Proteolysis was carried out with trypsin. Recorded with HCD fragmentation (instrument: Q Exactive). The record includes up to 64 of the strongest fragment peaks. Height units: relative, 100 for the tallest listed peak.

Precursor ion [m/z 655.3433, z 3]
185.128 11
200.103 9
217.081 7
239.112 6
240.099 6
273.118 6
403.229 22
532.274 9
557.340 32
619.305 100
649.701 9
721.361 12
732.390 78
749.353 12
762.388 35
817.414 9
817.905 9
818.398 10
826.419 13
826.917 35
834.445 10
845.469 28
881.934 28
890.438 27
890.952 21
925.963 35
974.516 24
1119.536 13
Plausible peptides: none found